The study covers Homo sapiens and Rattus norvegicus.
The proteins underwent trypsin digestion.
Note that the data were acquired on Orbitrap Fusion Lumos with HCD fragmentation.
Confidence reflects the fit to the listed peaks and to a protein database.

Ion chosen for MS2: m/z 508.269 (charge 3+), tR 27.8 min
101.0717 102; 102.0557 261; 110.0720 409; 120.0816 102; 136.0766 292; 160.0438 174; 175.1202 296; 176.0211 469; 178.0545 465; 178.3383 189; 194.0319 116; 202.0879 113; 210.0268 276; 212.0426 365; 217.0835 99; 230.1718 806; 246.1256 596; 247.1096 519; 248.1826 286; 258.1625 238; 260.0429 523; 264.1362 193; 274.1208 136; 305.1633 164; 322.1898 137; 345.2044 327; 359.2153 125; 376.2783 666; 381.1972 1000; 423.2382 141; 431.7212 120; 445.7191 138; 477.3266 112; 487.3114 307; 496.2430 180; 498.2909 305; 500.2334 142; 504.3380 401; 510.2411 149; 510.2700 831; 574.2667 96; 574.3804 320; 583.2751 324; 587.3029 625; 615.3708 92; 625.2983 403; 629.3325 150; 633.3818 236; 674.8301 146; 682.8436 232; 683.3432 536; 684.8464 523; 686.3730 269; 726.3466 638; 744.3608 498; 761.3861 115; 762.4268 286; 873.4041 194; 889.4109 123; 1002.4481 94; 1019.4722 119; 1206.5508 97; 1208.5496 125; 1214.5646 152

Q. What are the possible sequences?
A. [TMT6plex]-ERMDEEQK[TMT6plex]
Est. probability: 99%

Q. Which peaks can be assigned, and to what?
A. {"y1": 376.28, "y2": 504.34, "y3": 633.38, "y4": 762.43, "b1": 359.22, "b2^2": 258.16, "b4": 761.39, "b4^2": 381.20, "b5^2": 445.72, "b6": 1019.47, "b6^2": 510.24, "b7^2": 574.27, "y2-17": 487.31, "y3-18": 615.37, "b2-17": 498.29, "b3-17": 629.33, "b4-17": 744.36, "b5-17": 873.40, "b6-17": 1002.45, "imm Q": 101.07, "imm E": 102.06, "intact tag": 230.17}

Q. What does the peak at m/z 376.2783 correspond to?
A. That's y1 at m/z 376.2783, in other words the last residue (K), charge 1+.

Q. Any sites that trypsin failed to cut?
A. 1, located after R2.